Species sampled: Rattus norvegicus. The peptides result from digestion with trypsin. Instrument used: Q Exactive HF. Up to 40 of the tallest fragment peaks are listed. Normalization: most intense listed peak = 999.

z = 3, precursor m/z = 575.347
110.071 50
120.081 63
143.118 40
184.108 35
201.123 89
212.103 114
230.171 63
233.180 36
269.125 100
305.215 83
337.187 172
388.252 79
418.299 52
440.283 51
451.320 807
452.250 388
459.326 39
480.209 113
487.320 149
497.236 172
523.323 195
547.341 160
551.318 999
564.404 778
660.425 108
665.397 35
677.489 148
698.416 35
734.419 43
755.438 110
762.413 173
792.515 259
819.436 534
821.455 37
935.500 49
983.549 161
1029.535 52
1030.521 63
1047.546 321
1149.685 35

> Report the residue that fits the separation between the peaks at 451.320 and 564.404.
The peaks are 113.084 apart, matching leucine or isoleucine (L/I) with residue mass 113.084.

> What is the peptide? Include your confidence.
(tmtpro)-M(ox)VPNGLDILK(tmtpro)
Match probability: 99%
Not ruled out: none found

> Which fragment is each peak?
[(184.108, "int PN-CO"), (212.103, "int PN"), (269.125, "int PNG"), (305.215, "whole tag"), (388.252, "y4-NH3 2+"), (451.320, "y1"), (452.250, "b1"), (487.320, "b2-CH4SO"), (497.236, "int PNGLD"), (523.323, "a2"), (551.318, "b2"), (564.404, "y2"), (677.489, "y3"), (698.416, "b4-CH4SO"), (734.419, "a4"), (755.438, "b5-CH4SO"), (762.413, "b4"), (792.515, "y4"), (819.436, "b5"), (983.549, "b7-CH4SO"), (1029.535, "b7-H2O"), (1030.521, "b7-NH3"), (1047.546, "b7")]